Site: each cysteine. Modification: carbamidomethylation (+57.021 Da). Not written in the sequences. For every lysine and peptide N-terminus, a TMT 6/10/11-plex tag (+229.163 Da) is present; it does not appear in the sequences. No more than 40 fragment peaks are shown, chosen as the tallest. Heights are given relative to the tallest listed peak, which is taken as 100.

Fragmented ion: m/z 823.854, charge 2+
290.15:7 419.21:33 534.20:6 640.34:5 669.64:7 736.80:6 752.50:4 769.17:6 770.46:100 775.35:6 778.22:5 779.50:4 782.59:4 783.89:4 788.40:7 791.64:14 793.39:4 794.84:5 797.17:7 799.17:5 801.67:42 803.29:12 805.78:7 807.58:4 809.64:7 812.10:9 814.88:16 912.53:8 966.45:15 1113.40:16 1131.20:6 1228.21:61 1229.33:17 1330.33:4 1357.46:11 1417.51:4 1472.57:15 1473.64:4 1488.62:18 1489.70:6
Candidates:
1. SYCYYFN[Deamidated]EDR, probability 0.99
Mods: deamidation on N7; Formula: C71[13C]4H100N15[15N]O24S; Theoretical neutral mass: 1645.6922 Da; Backbone bonds with an ion: 7 of 9; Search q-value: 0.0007; Protein: Lithostathine-1-alpha (REG1A, P05451); Species: Homo sapiens; Residues the ladder does not order: S1-C3
Peak assignments:
290.15 7 y2
419.21 33 y3
534.20 6 y4
640.34 5 b3
669.64 7 unassigned
736.80 6 unassigned
752.50 4 unassigned
769.17 6 unassigned
770.46 100 unassigned
775.35 6 a4
778.22 5 unassigned
779.50 4 unassigned
782.59 4 unassigned
783.89 4 unassigned
788.40 7 unassigned
791.64 14 unassigned
793.39 4 unassigned
794.84 5 unassigned
797.17 7 unassigned
799.17 5 unassigned
801.67 42 unassigned
803.29 12 b4
805.78 7 unassigned
807.58 4 unassigned
809.64 7 unassigned
812.10 9 unassigned
814.88 16 precursor-H2O^2
912.53 8 unassigned
966.45 15 b5
1113.40 16 b6
1131.20 6 unassigned
1228.21 61 unassigned
1229.33 17 unassigned
1330.33 4 unassigned
1357.46 11 b8
1417.51 4 unassigned
1472.57 15 b9
1473.64 4 b9+i
1488.62 18 unassigned
1489.70 6 unassigned

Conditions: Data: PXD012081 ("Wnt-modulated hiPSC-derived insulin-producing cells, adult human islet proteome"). Sample: Homo sapiens. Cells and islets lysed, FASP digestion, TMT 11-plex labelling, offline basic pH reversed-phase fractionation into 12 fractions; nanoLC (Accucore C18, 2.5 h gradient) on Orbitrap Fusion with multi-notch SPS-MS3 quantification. For digestion, trypsin was used. Spectra from Orbitrap Fusion, fragmentation method CID. Fragments were measured at unit resolution, so match them within 0.5 m/z.